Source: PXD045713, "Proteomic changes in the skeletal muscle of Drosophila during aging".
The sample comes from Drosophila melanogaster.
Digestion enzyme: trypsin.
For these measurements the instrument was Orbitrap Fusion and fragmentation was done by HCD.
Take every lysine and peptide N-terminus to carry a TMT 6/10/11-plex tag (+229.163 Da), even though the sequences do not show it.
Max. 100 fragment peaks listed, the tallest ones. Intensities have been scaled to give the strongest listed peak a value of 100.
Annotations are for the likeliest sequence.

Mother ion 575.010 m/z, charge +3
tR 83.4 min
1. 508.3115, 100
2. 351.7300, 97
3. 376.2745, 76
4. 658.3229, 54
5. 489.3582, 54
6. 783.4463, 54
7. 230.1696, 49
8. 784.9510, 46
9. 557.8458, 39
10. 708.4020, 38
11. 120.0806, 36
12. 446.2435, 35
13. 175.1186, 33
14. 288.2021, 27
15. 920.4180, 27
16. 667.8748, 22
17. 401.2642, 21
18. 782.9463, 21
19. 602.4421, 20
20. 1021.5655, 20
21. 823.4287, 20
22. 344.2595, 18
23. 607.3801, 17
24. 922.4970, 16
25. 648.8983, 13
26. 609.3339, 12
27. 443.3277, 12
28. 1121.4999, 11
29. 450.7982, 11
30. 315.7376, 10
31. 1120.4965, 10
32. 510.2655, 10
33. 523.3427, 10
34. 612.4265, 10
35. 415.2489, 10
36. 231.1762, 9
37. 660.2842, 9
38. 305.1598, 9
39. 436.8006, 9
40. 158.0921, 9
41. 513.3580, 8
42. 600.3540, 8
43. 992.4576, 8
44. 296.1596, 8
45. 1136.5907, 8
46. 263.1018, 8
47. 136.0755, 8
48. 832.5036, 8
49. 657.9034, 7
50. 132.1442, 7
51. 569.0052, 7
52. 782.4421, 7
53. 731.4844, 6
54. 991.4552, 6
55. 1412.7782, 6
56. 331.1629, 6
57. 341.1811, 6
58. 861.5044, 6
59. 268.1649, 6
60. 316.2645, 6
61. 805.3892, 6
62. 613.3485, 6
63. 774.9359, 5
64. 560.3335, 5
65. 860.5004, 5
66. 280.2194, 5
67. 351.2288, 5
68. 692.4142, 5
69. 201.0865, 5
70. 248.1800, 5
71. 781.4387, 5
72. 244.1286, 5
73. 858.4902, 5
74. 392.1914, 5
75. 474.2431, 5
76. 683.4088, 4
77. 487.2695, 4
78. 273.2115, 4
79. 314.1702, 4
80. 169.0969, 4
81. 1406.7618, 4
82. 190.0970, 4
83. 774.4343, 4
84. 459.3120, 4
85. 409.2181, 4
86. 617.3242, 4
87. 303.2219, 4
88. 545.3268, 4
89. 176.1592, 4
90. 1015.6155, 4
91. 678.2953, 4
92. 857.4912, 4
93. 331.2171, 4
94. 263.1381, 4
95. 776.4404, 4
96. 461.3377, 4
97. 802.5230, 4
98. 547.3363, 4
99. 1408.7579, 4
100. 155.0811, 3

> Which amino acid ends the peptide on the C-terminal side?
Arginine, R.

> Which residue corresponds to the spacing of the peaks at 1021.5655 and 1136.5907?
A difference of 115.0252 is observed; it matches aspartate (D), residue mass 115.0269.

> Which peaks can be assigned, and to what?
175.1186 y1 +R, 409.2181 y3 +SF, 510.2655 y4 +T, 609.3339 y5 +V, 708.4020 y6 +V, 823.4287 y7 +D, 922.4970 y8 +V, 1021.5655 y9 +V, 1136.5907 y10 +D, 351.7300 b2(2+) +KD, 401.2642 b3(2+) +V, 450.7982 b4(2+) +V, 1015.6155 b5 +D, 508.3115 b5(2+), 557.8458 b6(2+) +V, 607.3801 b7(2+) +V, 657.9034 b8(2+) +T, 158.0921 y1-17, 305.1598 y2-17, 392.1914 y3-17, 648.8983 b8-18(2+), 692.4142 b9-18(2+), 569.0052 prec-18(3+), 314.1702 internal DVV, 120.0806 F immonium, 230.1696 tag ion

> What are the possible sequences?
KDVVDVVTSFR
Match confidence: 99%
Likely also present: TDPDFDAELIK [z=3] - 376.2745 y1, 446.2435 b2, 489.3582 y2, 602.4421 y3, 658.3229 b4, 731.4844 y4, 802.5230 y5, 805.3892 b5, 920.4180 b6, 991.4552 b7, 1120.4965 b8